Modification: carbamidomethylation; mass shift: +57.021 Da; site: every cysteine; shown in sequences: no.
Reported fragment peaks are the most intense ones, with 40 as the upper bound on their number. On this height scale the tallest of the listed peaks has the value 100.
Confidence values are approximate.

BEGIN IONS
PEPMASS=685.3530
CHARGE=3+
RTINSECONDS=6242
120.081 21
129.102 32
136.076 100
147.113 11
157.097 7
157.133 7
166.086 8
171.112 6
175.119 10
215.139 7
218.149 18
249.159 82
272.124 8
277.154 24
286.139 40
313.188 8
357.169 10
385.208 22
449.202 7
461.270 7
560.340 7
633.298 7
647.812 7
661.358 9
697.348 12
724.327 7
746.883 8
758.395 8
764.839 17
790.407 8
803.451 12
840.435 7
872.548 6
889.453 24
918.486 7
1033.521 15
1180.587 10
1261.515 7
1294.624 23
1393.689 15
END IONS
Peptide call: YLGDLVVNFDDSGVVKDAK (confidence 99%)
Calculated mass: 2053.0368 Da
Precursor mass error: +0.2 ppm
Matched intensity: 82%
Bonds covered: 13 of 18
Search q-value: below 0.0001
Precursor neutral mass: 2053.037 Da
Ion assignments: Y immonium 136.076 | a2 249.159 | int LGD 286.139 | y1-18 129.102 | y17^2 889.453 | b2 277.154 | y12 1294.624 | int GDLV 385.208 | F immonium 120.081 | y2 218.149 | y13 1393.689 | y10 1033.521 | y8 803.451 | y13^2 697.348 | y1 147.113 | y11 1180.587 | b6 661.358 | y14^2 746.883 | int VVN 313.188 | y4 461.270 | int GV 157.097 | y9 918.486 | b4 449.202 | y5 560.340 | y12^2 647.812 | int LG 171.112

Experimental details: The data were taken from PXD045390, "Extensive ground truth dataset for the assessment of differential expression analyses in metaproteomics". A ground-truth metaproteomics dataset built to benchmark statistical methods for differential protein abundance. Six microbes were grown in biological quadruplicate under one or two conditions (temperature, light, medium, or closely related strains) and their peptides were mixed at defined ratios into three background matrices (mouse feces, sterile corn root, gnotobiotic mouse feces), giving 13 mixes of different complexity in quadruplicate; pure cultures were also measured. Digestion enzyme: trypsin. Precursors were fragmented using HCD; instrument: Orbitrap Exploris 480.